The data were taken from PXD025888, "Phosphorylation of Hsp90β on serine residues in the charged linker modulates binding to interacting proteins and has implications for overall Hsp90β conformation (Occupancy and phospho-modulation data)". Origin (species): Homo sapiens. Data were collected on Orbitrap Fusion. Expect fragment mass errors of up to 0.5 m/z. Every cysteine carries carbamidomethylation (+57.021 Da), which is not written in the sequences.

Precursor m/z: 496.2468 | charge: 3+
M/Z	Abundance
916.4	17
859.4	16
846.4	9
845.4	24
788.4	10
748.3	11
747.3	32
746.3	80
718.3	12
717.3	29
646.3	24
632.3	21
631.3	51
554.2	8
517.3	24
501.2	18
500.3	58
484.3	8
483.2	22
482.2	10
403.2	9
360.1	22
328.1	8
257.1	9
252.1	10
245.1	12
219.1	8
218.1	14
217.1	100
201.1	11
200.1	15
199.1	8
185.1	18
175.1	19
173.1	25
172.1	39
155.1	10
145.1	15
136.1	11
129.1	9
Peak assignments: 185.1 = y1 | 403.2 = y3 | 517.3 = y4 | 646.3 = y5 | 717.3 = y6 | 788.4 = y7 | 845.4 = y8 | 916.4 = y9 | 500.3 = b6 | 155.1 = b2-H2O | 482.2 = b6-H2O | 483.2 = b6-NH3 | 554.2 = b7-NH3 | 145.1 = a2 | 484.3 = b6-NH3 M+1 | 501.2 = b6 M+1 | 718.3 = y6 M+1 | 846.4 = y8 M+1
Call: TAAANAAAGAAENAFR[Label:13C(6)15N(4)]
Probability correct: 99%
Mods: a heavy SILAC label on R16
Cleavages seen: 9 of 15
Protein: Secretory carrier-associated membrane protein 3 (SCAMP3, O14828)
Protein positions: 330-345
Taxon: Homo sapiens
Order not shown by the fragments: T1-A6, A14-F15